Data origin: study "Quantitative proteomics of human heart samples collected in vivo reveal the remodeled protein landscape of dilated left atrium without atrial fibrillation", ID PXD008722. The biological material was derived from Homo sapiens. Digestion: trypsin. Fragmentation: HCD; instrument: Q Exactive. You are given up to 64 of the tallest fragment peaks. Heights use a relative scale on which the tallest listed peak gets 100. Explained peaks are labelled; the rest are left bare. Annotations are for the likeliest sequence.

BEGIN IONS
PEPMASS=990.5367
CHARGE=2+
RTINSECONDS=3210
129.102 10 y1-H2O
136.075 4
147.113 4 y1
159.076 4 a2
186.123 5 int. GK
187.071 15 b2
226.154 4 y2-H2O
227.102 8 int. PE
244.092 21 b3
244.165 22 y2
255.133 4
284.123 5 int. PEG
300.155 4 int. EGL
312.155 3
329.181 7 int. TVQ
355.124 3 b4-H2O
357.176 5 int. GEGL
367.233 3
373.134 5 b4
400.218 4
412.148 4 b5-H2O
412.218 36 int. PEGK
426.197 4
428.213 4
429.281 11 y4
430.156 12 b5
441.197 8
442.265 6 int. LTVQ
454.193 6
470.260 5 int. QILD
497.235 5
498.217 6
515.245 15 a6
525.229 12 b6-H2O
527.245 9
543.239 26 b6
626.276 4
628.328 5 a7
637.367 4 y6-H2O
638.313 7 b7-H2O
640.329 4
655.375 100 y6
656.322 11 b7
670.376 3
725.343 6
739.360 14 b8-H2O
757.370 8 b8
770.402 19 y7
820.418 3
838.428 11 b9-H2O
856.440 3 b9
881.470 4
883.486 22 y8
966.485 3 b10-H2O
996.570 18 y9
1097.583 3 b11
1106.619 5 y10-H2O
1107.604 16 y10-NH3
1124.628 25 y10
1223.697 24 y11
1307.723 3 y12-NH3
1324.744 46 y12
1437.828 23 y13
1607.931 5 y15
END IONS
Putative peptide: DAGEGLLTVQILDPEGKPK [99%]
Molecular formula: C87H146N22O30
Theoretical neutral mass: 1979.0575 Da
Mass error: +0.7 ppm
From protein: Filamin-C (FLNC, Q14315)
Location: 1568-1586
Species: Homo sapiens
Neutral mass: 1979.059 Da
Order not shown by the fragments: D1-A2, P14-E15, G16-K17